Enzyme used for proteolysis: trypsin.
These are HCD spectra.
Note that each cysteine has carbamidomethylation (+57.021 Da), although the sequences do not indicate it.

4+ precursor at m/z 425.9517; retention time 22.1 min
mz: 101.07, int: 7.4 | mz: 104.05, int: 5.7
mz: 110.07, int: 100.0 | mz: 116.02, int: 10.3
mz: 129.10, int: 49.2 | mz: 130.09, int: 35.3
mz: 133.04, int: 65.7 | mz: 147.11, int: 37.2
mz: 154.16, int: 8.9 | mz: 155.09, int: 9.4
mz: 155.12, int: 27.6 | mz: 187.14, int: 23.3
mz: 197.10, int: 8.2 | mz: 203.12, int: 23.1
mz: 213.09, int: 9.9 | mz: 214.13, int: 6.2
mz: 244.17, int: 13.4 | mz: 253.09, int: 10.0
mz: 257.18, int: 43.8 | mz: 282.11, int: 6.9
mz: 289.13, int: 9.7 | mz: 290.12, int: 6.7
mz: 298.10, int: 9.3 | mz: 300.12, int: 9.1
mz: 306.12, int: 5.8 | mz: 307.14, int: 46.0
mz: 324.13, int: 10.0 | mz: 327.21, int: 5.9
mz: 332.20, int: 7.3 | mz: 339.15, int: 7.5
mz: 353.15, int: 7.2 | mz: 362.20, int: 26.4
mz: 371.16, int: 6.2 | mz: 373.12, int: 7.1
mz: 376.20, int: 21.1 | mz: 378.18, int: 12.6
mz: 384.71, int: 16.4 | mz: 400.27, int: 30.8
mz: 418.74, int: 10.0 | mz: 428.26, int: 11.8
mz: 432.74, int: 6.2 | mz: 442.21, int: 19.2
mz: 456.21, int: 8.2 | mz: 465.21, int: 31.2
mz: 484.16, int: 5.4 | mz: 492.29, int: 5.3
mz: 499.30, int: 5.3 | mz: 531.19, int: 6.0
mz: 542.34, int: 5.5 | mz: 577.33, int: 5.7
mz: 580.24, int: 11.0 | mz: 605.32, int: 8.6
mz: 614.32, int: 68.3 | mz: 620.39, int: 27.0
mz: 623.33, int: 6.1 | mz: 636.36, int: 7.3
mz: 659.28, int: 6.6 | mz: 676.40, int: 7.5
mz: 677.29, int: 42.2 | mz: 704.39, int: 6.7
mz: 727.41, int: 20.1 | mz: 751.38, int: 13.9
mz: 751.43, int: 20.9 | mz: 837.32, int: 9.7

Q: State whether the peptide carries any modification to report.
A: No modification to report.

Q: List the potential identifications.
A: LGRTIADHCPDSACK
Posterior probability: 0.99

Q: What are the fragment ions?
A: {"147.11": "y1", "307.14": "y2", "378.18": "y3", "465.21": "y4", "580.24": "y5", "677.29": "y6", "339.15": "y6^2", "837.32": "y7", "327.21": "b3", "428.26": "b4", "727.41": "b7", "432.74": "b8^2", "129.10": "y1-H2O", "130.09": "y1-NH3", "289.13": "y2-H2O", "290.12": "y2-NH3", "282.11": "y5-NH3^2", "659.28": "y6-H2O", "400.27": "a4", "300.12": "internal PDS", "324.13": "internal ADH", "371.16": "internal PDSA", "373.12": "internal CPD", "484.16": "internal ADHC", "531.19": "internal PDSAC", "110.07": "H immonium", "133.04": "C(cam) immonium"}

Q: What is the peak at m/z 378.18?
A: That's y3 at m/z 378.18, in other words the last 3 residues (ACK), charge 1+.

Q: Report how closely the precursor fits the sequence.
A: Error in ppm: +0.4 (calculated m/z 425.9515).

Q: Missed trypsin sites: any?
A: 1, namely after R3.